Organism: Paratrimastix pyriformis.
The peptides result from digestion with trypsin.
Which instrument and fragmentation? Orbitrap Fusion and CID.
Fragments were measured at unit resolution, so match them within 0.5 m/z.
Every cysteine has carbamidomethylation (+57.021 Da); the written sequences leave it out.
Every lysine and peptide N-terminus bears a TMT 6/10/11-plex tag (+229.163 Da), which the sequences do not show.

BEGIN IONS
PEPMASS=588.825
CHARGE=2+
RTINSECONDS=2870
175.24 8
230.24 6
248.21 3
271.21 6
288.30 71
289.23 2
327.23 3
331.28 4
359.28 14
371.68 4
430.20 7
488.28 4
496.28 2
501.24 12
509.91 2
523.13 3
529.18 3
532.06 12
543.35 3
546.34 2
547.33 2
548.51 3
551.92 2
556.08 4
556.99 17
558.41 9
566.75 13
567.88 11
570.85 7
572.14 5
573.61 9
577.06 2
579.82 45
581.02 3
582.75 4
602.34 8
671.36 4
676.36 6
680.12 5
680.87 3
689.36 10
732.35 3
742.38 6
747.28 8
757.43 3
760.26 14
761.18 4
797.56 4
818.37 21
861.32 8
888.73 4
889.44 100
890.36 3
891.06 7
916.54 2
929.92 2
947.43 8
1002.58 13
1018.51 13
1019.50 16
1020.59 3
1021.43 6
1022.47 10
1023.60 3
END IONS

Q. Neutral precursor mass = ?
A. 1175.635 Da, where the mass equals 2 times (m/z − 1.00728).

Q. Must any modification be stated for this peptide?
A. No, there is none to report.

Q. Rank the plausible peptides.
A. EAATSAELR
ID confidence: 0.99

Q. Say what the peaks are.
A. 889.44 b7; 288.30 y2 or y5^2; 579.82 precursor-H2O^2; 818.37 y8; 359.28 b1; 760.26 b6; 1002.58 b8; 501.24 b3; 689.36 b5; 558.41 y5-NH3; 747.28 y7; 602.34 b4; 175.24 y1; 430.20 b2; 742.38 b6-H2O; 676.36 y6; 271.21 y2-NH3; 488.28 y4; 671.36 b5-H2O; 331.28 a1; 761.18 b6 isotope; 890.36 b7 isotope

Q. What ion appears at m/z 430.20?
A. The peak at m/z 430.20 is b2: the first 2 residues (EA), charge 1+.

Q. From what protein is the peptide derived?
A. Uncharacterized protein (PAPYR_4969, A0ABQ8UME4), residues 899 to 907.

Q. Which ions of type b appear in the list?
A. b1, b2, b3, b4, b5, b6, b7 and b8.

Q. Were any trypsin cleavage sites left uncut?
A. It has none.